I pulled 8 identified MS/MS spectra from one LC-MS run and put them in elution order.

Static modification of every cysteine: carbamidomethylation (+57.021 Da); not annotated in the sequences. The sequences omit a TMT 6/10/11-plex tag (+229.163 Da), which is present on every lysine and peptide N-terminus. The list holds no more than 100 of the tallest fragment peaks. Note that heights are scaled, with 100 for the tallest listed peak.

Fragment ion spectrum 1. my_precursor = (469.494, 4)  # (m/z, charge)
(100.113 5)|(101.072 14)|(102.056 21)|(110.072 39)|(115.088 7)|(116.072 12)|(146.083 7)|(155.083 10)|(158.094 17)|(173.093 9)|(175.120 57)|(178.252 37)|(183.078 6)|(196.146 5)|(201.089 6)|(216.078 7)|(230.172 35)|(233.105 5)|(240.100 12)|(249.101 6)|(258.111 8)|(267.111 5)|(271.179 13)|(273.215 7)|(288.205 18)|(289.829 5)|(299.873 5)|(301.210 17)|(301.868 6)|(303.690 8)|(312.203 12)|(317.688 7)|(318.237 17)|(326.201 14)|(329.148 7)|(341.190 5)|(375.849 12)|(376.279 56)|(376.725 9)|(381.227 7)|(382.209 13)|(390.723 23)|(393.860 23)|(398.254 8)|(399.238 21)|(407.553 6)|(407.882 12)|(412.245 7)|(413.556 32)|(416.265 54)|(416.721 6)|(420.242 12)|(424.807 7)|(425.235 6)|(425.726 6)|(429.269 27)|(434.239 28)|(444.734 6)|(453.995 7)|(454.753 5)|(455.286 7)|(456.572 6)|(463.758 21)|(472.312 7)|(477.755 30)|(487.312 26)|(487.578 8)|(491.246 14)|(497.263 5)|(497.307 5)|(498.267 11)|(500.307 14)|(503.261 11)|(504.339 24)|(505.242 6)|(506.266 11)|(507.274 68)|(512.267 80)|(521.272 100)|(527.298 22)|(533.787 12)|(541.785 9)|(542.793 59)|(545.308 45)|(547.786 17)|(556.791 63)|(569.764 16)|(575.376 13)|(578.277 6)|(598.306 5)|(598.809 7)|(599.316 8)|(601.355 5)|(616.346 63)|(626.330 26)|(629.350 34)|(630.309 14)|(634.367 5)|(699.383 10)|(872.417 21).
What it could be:
1. RQHESSSAM(ox)AEQLR (confidence 99%)
Formula: C72[13C]4H128N25[15N]O27S; Monoisotopic mass: 1873.9267 Da; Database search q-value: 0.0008; Observed mass: 1873.947 Da; Residues whose order the peaks leave open: R1-H3
Marked peaks:
  175.120 y1
  288.205 y2
  416.265 y3
  545.308 y4
  616.346 y5
  326.201 b3(2+)
  390.723 b4(2+)
  434.239 b5(2+)
  289.829 b5(3+)
  477.755 b6(2+)
  521.272 b7(2+)
  556.791 b8(2+)
  630.309 b9(2+)
  158.094 y1-NH3
  271.179 y2-NH3
  398.254 y3-H2O
  399.238 y3-NH3
  527.298 y4-H2O
  599.316 y5-NH3
  699.383 y6-CH4SO
  497.307 b2-NH3
  634.367 b3-NH3
  317.688 b3-NH3(2+)
  382.209 b4-NH3(2+)
  425.235 b5-H2O(2+)
  425.726 b5-NH3(2+)
  512.267 b7-H2O(2+)
  547.786 b8-H2O(2+)
  173.093 int(AE-CO)
  183.078 int(AE-H2O)
  201.089 int(AE)
  240.100 int(EQ-H2O)
  249.101 int(HE-H2O)
  258.111 int(EQ)
  267.111 int(HE)
  329.148 int(AEQ)
  101.072 immonium Q
  102.056 immonium E
  110.072 immonium H
  230.172 cleaved tag

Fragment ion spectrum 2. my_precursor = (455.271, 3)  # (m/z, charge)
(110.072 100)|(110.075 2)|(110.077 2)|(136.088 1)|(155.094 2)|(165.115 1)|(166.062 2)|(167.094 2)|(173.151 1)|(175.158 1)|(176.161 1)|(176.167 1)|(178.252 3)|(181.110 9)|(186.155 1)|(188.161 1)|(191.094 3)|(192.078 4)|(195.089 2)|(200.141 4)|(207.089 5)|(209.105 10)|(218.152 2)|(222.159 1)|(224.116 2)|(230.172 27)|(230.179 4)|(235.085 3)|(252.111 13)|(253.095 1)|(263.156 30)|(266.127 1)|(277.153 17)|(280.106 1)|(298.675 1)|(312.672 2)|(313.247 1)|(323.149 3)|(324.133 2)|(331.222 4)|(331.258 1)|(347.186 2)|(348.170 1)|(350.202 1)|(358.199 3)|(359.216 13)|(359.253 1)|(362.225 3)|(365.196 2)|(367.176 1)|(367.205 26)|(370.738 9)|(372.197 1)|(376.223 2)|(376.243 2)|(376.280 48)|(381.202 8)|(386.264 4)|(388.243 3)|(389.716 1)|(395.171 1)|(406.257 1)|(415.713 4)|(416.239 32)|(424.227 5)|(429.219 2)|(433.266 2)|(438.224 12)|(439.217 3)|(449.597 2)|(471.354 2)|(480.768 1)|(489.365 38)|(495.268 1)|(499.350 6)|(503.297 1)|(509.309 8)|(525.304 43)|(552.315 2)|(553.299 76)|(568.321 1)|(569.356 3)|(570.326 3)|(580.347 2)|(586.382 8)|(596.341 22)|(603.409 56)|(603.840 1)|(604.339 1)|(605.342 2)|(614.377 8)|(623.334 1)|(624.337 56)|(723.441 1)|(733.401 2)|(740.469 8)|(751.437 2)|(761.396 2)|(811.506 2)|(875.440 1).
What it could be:
1. EGHAHNIK (confidence 99%)
Formula: C54[13C]8H100N16[15N]2O16; Monoisotopic mass: 1362.7774 Da; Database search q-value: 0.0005; Observed mass: 1362.791 Da; Residues whose order the peaks leave open: none
Marked peaks:
  376.280 y1
  489.365 y2
  603.409 y3
  740.469 y4
  370.738 y4(2+)
  811.506 y5
  406.257 y5(2+)
  503.297 y7(2+)
  359.216 b1
  416.239 b2
  553.299 b3
  277.153 b3(2+)
  624.337 b4
  312.672 b4(2+)
  761.396 b5
  381.202 b5(2+)
  875.440 b6
  438.224 b6(2+)
  359.253 y1-NH3
  471.354 y2-H2O
  586.382 y3-NH3
  723.441 y4-NH3
  362.225 y4-NH3(2+)
  372.197 b5-H2O(2+)
  429.219 b6-H2O(2+)
  331.222 a1
  388.243 a2
  525.304 a3
  596.341 a4
  733.401 a5
  449.597 precursor-NH3(3+)
  167.094 int(GH-CO)
  181.110 int(HA-CO)
  195.089 int(GH)
  209.105 int(HA)
  224.116 int(HN-CO)
  252.111 int(HN)
  266.127 int(GHA)
  323.149 int(AHN)
  365.196 int(HNI)
  110.072 immonium H
  230.172 cleaved tag

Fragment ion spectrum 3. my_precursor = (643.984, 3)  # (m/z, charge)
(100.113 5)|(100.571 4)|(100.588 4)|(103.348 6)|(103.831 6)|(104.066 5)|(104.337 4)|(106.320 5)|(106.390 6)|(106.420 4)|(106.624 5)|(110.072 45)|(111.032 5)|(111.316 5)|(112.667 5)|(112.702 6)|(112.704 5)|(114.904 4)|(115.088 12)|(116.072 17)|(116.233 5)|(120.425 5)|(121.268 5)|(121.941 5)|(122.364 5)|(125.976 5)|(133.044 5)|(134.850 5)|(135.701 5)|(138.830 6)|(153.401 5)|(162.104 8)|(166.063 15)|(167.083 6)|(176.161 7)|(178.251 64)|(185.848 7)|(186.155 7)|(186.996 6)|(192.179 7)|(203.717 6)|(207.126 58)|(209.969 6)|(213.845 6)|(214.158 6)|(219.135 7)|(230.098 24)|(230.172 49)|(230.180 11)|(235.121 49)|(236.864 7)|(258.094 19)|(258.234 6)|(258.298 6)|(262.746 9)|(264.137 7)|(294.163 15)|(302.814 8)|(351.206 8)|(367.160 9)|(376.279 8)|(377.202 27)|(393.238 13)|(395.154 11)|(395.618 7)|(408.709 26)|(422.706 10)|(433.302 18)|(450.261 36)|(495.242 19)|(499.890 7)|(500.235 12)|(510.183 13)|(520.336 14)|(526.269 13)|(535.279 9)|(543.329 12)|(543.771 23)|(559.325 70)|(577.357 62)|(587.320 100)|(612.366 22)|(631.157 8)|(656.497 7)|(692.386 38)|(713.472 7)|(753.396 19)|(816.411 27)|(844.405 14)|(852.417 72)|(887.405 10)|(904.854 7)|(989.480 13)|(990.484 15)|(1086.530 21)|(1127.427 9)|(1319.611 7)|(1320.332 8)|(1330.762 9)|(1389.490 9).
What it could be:
1. YGHPCPHCDGSGK (confidence 99%)
Formula: C76[13C]8H126N22[15N]2O24S2; Monoisotopic mass: 1928.9027 Da; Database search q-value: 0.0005; Observed mass: 1928.930 Da; Residues whose order the peaks leave open: P4-C5
Marked peaks:
  376.279 y1
  433.302 y2
  520.336 y3
  577.357 y4
  692.386 y5
  852.417 y6
  989.480 y7
  495.242 y7(2+)
  1086.530 y8
  543.771 y8(2+)
  393.238 b1
  450.261 b2
  587.320 b3
  294.163 b3(2+)
  844.405 b5
  422.706 b5(2+)
  559.325 a3
  816.411 a5
  395.154 int(HPC)
  510.183 int(PHCD)
  110.072 immonium H
  133.044 immonium C(cam)
  230.172 cleaved tag
  990.484 y7 iso1

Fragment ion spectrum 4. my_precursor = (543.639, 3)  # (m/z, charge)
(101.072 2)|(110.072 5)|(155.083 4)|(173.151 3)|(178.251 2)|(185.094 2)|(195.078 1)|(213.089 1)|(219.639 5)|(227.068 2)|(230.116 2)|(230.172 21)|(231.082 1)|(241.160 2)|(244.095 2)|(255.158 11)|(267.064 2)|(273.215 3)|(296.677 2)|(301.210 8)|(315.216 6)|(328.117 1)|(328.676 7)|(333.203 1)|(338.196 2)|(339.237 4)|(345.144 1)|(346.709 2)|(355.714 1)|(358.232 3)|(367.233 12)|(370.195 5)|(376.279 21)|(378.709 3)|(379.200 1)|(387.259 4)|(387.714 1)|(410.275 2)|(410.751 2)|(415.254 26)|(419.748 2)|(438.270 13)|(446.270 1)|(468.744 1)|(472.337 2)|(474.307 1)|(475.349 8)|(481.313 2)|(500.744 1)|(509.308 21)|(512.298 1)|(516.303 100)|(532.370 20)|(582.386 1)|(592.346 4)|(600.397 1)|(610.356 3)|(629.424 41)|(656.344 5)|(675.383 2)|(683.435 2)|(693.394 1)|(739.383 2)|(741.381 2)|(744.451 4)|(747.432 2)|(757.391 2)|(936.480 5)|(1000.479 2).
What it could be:
1. HAAM(ox)TQDPGVK (confidence 99%)
Formula: C64[13C]8H119N17[15N]2O21S; Monoisotopic mass: 1627.8758 Da; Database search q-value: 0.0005; Observed mass: 1627.895 Da; Residues whose order the peaks leave open: none
Marked peaks:
  376.279 y1
  475.349 y2
  532.370 y3
  629.424 y4
  315.216 y4(2+)
  744.451 y5
  367.233 b1
  438.270 b2
  219.639 b2(2+)
  509.308 b3
  255.158 b3(2+)
  656.344 b4
  328.676 b4(2+)
  757.391 b5
  379.200 b5(2+)
  1000.479 b7
  500.744 b7(2+)
  592.346 b4-CH4SO
  693.394 b5-CH4SO
  739.383 b5-H2O
  370.195 b5-H2O(2+)
  936.480 b7-CH4SO
  339.237 a1
  410.275 a2
  481.313 a3
  155.083 int(PG)
  185.094 int(DP-CO)
  213.089 int(DP)
  230.116 int(TQ)
  244.095 int(QD)
  345.144 int(TQD)
  101.072 immonium Q
  110.072 immonium H
  230.172 cleaved tag

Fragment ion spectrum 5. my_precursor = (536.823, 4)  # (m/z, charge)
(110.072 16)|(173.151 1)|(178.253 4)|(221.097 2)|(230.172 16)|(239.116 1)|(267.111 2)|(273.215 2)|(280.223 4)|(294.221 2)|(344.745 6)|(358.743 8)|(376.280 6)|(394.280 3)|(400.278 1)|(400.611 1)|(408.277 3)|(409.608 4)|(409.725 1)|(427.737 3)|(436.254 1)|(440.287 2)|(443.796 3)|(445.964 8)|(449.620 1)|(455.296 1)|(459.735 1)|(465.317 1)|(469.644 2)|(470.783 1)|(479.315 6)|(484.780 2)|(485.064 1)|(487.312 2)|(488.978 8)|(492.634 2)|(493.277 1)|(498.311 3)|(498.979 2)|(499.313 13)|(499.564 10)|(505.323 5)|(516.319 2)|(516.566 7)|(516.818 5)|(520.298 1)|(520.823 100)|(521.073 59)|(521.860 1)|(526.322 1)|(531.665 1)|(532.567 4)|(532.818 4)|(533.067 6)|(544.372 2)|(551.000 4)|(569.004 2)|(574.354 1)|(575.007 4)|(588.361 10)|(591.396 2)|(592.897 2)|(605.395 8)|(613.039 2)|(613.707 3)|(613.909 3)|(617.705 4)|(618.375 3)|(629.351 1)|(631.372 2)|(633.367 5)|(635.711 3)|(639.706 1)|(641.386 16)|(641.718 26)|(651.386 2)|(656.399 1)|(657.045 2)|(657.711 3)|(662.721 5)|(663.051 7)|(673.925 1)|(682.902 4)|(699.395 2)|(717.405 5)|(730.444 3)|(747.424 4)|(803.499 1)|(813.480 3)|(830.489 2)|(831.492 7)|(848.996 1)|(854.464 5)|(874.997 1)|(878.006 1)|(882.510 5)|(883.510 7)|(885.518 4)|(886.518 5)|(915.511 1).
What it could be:
1. KEVAALRHEM(ox)EK (confidence 90%)
Formula: C85[13C]12H165N22[15N]3O26S; Monoisotopic mass: 2143.2392 Da; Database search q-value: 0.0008; Observed mass: 2143.263 Da; Residues whose order the peaks leave open: L6-R7
Marked peaks:
  376.280 y1
  505.323 y2
  459.735 y5(2+)
  294.221 b1(2+)
  358.743 b2(2+)
  408.277 b3(2+)
  443.796 b4(2+)
  479.315 b5(2+)
  613.909 b7(2+)
  409.608 b7(3+)
  455.296 b8(3+)
  498.311 b9(3+)
  487.312 y2-H2O
  588.361 y3-CH4SO
  717.405 y4-CH4SO
  854.464 y5-CH4SO
  427.737 y5-CH4SO(2+)
  605.395 b7-NH3(2+)
  673.925 b8-NH3(2+)
  520.823 precursor-CH4SO(4+)
  532.567 precursor-NH3(4+)
  110.072 immonium H
  230.172 cleaved tag
  521.073 precursor-CH4SO(4+) iso1
  532.818 precursor-NH3(4+) iso1
  533.067 precursor-NH3(4+) iso2

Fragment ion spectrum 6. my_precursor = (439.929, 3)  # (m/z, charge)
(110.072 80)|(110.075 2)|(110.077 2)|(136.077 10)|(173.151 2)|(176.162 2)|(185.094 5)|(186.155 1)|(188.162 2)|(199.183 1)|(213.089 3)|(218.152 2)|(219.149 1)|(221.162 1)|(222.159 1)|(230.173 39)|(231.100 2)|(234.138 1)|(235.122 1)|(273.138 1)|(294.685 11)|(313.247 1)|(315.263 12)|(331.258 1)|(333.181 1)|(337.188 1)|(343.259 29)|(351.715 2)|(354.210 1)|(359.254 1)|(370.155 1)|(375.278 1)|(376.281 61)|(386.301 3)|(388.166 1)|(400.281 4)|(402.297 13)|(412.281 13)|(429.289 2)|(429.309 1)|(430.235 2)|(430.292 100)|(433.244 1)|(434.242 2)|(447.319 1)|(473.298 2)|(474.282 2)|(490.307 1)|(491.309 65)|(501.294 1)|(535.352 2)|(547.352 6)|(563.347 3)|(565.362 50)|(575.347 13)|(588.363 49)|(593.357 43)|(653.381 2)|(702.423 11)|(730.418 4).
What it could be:
1. LSYHPDK (confidence 99%)
Formula: C55[13C]8H98N12[15N]2O16; Monoisotopic mass: 1316.7494 Da; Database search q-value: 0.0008; Observed mass: 1316.765 Da; Residues whose order the peaks leave open: none
Marked peaks:
  376.281 y1
  491.309 y2
  588.363 y3
  294.685 y3(2+)
  343.259 b1
  430.292 b2
  593.357 b3
  730.418 b4
  359.254 y1-NH3
  473.298 y2-H2O
  474.282 y2-NH3
  354.210 y4-H2O(2+)
  412.281 b2-H2O
  575.347 b3-H2O
  315.263 a1
  402.297 a2
  565.362 a3
  702.423 a4
  185.094 int(PD-CO)
  213.089 int(PD)
  235.122 int(HP)
  370.155 int(SYH-H2O)
  388.166 int(SYH)
  110.072 immonium H
  136.077 immonium Y
  230.173 cleaved tag

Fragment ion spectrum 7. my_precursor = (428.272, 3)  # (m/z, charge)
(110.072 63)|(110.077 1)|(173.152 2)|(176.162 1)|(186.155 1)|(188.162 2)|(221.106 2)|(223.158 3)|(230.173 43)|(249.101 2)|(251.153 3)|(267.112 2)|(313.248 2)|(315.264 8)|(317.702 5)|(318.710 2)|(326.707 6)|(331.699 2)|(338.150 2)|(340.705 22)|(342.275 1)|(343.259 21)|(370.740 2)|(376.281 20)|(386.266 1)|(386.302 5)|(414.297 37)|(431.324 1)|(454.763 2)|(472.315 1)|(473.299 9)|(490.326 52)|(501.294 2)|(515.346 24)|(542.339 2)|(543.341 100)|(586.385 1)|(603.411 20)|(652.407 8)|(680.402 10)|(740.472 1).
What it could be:
1. LAEHLNK (confidence 99%)
Formula: C52[13C]8H101N13[15N]2O15; Monoisotopic mass: 1281.7811 Da; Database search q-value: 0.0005; Observed mass: 1281.794 Da; Residues whose order the peaks leave open: none
Marked peaks:
  376.281 y1
  490.326 y2
  603.411 y3
  740.472 y4
  370.740 y4(2+)
  343.259 b1
  414.297 b2
  543.341 b3
  680.402 b4
  340.705 b4(2+)
  472.315 y2-H2O
  473.299 y2-NH3
  586.385 y3-NH3
  331.699 b4-H2O(2+)
  315.264 a1
  386.302 a2
  515.346 a3
  652.407 a4
  223.158 int(HL-CO)
  249.101 int(EH-H2O)
  251.153 int(HL)
  267.112 int(EH)
  338.150 int(AEH)
  110.072 immonium H
  230.173 cleaved tag

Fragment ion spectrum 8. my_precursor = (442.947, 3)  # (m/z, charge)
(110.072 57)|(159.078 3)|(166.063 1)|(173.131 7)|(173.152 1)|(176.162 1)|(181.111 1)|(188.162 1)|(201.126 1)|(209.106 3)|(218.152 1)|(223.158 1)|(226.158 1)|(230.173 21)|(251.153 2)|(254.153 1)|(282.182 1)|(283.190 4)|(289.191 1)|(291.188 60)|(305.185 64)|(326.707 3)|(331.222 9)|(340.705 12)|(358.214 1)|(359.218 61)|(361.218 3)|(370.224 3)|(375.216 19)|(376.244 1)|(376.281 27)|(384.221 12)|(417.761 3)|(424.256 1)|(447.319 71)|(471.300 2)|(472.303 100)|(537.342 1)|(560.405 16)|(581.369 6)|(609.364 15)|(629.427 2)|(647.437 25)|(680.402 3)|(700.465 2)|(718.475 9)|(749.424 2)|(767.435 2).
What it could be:
1. EIHASIAK (confidence 99%)
Formula: C54[13C]8H105N13[15N]2O16; Monoisotopic mass: 1325.8073 Da; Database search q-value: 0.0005; Observed mass: 1325.819 Da; Residues whose order the peaks leave open: none
Marked peaks:
  376.281 y1
  447.319 y2
  560.405 y3
  647.437 y4
  718.475 y5
  359.218 b1
  472.303 b2
  609.364 b3
  305.185 b3(2+)
  680.402 b4
  340.705 b4(2+)
  767.435 b5
  384.221 b5(2+)
  629.427 y4-H2O
  700.465 y5-H2O
  749.424 b5-H2O
  375.216 b5-H2O(2+)
  331.222 a1
  581.369 a3
  159.078 int(AS)
  173.131 int(SI-CO)
  181.111 int(HA-CO)
  201.126 int(SI)
  209.106 int(HA)
  223.158 int(IH-CO)
  251.153 int(IH)
  110.072 immonium H
  230.173 cleaved tag

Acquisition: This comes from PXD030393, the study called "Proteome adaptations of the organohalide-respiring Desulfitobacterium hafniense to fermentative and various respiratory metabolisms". The sample derives from Desulfitobacterium hafniense DCB-2. The sample: strain: DCB-2; material: cells; extract: OFF-Gel peptide fraction; fraction: 09. Proteins were cut into peptides with trypsin. These are HCD spectra acquired on Orbitrap Fusion Lumos.